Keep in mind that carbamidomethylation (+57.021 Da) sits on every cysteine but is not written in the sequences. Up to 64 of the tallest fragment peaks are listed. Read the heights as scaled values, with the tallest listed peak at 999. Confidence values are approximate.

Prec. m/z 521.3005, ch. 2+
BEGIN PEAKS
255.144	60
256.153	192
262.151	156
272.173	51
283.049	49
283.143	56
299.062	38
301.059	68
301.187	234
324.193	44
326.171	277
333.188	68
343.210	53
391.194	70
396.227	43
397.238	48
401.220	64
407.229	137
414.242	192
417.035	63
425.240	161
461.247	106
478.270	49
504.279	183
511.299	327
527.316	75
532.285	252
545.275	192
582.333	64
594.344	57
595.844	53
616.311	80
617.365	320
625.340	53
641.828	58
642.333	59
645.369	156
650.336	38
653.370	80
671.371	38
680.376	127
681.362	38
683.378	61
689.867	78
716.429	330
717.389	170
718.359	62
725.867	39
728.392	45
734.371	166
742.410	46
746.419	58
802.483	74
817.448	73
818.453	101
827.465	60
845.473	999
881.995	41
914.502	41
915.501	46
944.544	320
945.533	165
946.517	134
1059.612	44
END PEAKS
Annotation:
504.279 → y4
617.365 → y5 +L
716.429 → y6 +V
326.171 → b3 +LPD
425.240 → b4 +V
407.229 → b4-H2O
Shortlist:
  LPDVLDITR, fair
  PVEDIILSR, speculative
Measured neutral mass: 1040.586 Da
Another precursor seems to contribute: SLGDKIQTALAQTGR/3 at m/z 520.29, with y3 333.188, y4 461.247, y5 532.285, y6 645.369, b7 742.410, y8 817.448

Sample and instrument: Sample organism: Myxococcus xanthus DK 1622. Sample conditions: strain: DK1622 background; material: cells. Cleavage enzyme: trypsin. MS/MS on Orbitrap Exploris 480, fragmentation by HCD.